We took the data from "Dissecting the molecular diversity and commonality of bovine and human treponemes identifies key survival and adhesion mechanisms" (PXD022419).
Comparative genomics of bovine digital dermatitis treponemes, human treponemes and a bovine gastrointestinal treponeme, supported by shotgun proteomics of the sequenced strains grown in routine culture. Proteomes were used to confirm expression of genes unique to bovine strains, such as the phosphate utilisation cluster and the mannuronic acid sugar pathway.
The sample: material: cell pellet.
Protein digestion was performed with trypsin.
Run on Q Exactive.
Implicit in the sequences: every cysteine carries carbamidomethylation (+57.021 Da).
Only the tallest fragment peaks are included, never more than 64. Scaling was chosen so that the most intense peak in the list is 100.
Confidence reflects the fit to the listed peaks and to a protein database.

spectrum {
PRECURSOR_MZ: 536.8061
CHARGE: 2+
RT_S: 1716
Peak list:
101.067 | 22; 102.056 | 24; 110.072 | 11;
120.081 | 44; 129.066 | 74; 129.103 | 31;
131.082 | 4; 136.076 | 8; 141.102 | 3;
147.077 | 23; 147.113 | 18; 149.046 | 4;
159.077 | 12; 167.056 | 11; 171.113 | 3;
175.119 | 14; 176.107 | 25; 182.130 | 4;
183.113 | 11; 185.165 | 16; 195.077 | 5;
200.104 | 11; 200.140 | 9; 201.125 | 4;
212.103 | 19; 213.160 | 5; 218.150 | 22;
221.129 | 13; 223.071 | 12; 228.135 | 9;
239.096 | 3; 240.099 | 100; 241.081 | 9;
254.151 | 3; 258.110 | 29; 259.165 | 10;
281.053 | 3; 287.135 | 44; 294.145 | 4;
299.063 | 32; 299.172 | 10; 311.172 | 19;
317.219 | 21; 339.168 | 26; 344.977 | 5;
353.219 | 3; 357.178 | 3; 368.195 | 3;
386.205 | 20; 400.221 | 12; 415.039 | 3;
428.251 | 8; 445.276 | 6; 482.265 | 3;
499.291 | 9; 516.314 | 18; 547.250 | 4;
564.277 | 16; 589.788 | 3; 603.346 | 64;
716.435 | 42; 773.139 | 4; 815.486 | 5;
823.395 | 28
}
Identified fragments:
147.113,y1
218.150,y2
317.219,y3
445.276,y4
516.314,y5
603.346,y6
716.435,y7
258.110,b2
357.178,b3
129.103,y1-H2O
200.140,y2-H2O
201.125,y2-NH3
428.251,y4-NH3
499.291,y5-NH3
240.099,b2-H2O
241.081,b2-NH3
339.168,b3-H2O
102.056,a1
287.135,int SAQ
299.172,int AQV
386.205,int SAQV
400.221,int ISAQ
Proposed peptide: EQVISAQVAK, probability 99%
PTMs: none
Mass error: +4.9 ppm
Bond coverage: 8 of 9
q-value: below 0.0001
Protein match: PASTA domain-containing protein (FUT82_09325, A0A0B7GWH7)
Protein positions: 436-445